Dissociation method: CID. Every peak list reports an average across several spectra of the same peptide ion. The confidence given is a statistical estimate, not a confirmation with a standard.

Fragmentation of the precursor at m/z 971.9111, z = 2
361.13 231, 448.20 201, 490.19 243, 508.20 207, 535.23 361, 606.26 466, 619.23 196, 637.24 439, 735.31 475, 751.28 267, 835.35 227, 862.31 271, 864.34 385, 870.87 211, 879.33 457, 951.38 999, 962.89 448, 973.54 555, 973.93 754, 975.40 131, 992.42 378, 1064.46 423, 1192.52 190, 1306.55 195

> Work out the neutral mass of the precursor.
The m/z less the proton mass (1.00728), all multiplied by 2, is 1941.808 Da.

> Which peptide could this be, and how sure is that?
* N(deam)SASFENQLSEEASDADK 99%

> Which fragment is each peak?
mz,ion
448.20,y4
535.23,y5
606.26,y6
735.31,y7
864.34,y8
951.38,y9
1064.46,y10
1192.52,y11
1306.55,y12
835.35,y15^2
870.87,y16^2
361.13,b4
508.20,b5
637.24,b6
751.28,b7
879.33,b8
992.42,b9
490.19,b5-H2O
619.23,b6-H2O
862.31,b8-NH3
975.40,b9-NH3
962.89,precursor-H2O^2

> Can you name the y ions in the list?
y4, y5, y6, y7, y8, y9, y10, y11, y12, y15 and y16.